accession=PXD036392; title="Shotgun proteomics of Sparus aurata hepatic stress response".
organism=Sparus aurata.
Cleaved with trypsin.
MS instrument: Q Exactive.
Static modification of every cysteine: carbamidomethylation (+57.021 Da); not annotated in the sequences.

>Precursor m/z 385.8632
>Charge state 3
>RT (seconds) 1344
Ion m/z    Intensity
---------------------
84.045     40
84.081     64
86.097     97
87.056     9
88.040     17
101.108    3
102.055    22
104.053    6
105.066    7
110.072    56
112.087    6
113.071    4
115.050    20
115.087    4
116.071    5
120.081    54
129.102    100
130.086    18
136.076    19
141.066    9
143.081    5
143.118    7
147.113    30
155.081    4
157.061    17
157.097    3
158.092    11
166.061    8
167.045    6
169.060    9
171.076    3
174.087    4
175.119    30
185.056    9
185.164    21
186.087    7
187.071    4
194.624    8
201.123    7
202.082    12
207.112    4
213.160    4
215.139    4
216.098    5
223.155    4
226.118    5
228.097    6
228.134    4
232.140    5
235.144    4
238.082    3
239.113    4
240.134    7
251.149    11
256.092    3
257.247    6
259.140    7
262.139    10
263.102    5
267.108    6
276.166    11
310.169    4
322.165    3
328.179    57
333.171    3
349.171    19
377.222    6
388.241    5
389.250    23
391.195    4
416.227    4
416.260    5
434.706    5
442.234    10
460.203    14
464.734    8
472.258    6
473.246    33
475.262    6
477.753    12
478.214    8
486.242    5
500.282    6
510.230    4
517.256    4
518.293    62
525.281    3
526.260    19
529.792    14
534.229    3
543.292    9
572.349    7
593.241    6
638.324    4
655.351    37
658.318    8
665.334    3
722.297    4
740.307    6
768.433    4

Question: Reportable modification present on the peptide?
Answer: Modifications to report: none.

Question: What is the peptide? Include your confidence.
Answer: SNADIHEITR - 99%

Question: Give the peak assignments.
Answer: {"175.119": "y1", "276.166": "y2", "389.250": "y3", "518.293": "y4", "655.351": "y5", "328.179": "y5 2+", "768.433": "y6", "442.234": "y7 2+", "477.753": "y8 2+", "202.082": "b2", "158.092": "y1-NH3", "259.140": "y2-NH3", "500.282": "y4-H2O", "638.324": "y5-NH3", "526.260": "y9-NH3 2+", "185.056": "b2-NH3", "256.092": "b3-NH3", "174.087": "a2", "84.045": "imm(E-H2O)", "86.097": "imm(L/I)", "87.056": "imm(N)", "88.040": "imm(D)", "102.055": "imm(E)", "110.072": "imm(H)", "112.087": "imm(R-NH3)"}

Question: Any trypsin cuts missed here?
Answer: No missed sites.

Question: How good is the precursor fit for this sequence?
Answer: Theoretical m/z = 385.8633, thus error = -0.2 ppm.

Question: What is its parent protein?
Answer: Annexin (LOC115571266, A0A671XDR7), residues 313 to 322.